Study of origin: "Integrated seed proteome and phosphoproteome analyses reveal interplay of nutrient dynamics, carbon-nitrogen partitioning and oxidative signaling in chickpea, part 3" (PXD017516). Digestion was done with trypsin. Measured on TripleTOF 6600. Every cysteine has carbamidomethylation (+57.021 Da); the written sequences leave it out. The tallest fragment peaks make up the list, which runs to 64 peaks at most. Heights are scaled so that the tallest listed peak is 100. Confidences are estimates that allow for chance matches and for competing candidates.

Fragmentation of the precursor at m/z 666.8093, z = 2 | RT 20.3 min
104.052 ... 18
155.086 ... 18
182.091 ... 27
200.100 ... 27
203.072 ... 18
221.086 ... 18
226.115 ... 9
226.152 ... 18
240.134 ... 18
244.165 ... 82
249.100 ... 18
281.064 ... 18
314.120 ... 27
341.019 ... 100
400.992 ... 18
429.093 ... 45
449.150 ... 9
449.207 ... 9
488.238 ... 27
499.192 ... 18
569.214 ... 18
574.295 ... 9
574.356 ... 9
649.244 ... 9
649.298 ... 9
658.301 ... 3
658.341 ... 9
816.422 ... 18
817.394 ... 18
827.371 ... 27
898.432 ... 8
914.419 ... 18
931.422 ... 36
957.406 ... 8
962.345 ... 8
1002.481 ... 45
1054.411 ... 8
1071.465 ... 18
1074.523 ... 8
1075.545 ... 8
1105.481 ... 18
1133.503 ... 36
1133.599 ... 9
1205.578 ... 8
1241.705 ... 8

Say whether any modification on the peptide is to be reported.
The answer is no.

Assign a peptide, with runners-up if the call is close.
QAMADSLQEDPK (prob. 99%)

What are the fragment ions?
mz,ion
104.052,imm M
182.091,b2-H2O
200.100,b2
226.152,y2-H2O
244.165,y2
314.120,b3-NH3
488.238,y4
499.192,b5-H2O
658.301,p-NH3 2+
816.422,y7
827.371,b8-H2O
914.419,y8-NH3
931.422,y8
957.406,b9-NH3
1002.481,y9
1133.503,y10